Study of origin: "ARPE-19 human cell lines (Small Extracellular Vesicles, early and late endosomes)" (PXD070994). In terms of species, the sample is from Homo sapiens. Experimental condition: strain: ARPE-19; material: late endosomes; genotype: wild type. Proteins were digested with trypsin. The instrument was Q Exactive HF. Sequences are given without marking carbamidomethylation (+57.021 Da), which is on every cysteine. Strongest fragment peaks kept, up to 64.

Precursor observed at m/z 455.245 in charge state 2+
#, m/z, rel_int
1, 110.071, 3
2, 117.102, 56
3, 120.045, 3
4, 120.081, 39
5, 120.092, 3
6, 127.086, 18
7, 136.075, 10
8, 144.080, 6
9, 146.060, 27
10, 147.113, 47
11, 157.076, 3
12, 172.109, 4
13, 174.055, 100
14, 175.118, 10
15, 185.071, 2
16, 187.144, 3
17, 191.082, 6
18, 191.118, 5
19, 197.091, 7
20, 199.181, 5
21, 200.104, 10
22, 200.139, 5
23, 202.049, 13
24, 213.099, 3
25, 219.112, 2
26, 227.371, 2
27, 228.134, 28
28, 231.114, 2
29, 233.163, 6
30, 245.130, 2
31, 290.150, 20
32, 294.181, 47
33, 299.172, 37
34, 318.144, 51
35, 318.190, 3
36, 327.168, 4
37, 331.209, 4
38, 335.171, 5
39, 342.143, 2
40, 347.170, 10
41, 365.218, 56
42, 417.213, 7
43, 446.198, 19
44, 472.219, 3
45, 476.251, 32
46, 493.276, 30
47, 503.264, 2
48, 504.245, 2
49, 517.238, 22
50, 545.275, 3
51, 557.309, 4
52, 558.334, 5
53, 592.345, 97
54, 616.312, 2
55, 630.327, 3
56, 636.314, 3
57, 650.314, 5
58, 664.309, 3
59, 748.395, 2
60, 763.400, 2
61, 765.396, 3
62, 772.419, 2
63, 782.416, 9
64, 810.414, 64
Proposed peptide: VW(+31.99)VQAFK
Conf.: 90%
Chemical formula: C44H64N10O11; Theoretical neutral mass: 908.4756 Da; Share of listed intensity explained: 62%; Protein match: Lysosome-associated membrane glycoprotein 1 (LAMP1, P11279); Protein positions: 357-363; Protein's organism: Homo sapiens; Measured neutral mass: 908.475 Da; Residues whose order the peaks leave open: none
Fragment ions: imm. F = 120.08; y(1) = 147.11; int QA-CO = 172.11; int AF-CO = 191.12; int QA = 200.10; int VQ-CO = 200.14; int AF = 219.11; int VQ = 228.13; a(2) = 290.15; y(2) = 294.18; int VQA = 299.17; b(2) = 318.14; int QAF = 347.17; y(3) = 365.22; b(3) = 417.21; y(4)-NH3 = 476.25; y(4) = 493.28; int W(+31.99)VQA = 517.24; b(4) = 545.28; y(5) = 592.35; b(5) = 616.31; y(6) = 810.41